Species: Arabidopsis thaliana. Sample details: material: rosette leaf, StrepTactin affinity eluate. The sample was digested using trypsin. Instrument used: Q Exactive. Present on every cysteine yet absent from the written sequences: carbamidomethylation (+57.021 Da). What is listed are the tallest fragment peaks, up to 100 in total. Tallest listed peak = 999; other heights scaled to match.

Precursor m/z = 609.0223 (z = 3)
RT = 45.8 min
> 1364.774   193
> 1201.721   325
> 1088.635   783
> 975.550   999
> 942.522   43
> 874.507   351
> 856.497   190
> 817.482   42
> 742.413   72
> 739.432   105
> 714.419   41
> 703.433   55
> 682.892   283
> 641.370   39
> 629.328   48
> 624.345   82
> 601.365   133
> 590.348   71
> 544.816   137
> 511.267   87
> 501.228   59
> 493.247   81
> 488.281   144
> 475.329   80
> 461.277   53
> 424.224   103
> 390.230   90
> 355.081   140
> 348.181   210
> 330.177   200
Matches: {"LSFLYLITGNLDKLSK": "high"}
PTMs: none | Molecular formula: C86H141N19O24 | Theoretical neutral mass: 1824.0397 Da | Explained intensity: 83% | Backbone bonds with an ion: 11 of 15 | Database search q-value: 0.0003 | Measured neutral mass: 1824.045 Da | Order not fixed by the main ion series: S2-F3, K13-K16
Marked peaks:
* 330.177 = b3-18
* 424.224 = int FLY
* 461.277 = b4
* 475.329 = y4
* 488.281 = y9(2+)
* 544.816 = y10(2+)
* 590.348 = y5
* 601.365 = y11(2+)
* 624.345 = b5
* 682.892 = y12(2+)
* 703.433 = y6
* 739.432 = y13(2+)
* 817.482 = y7
* 856.497 = y15(2+)
* 874.507 = y8
* 975.550 = y9
* 1088.635 = y10
* 1201.721 = y11
* 1364.774 = y12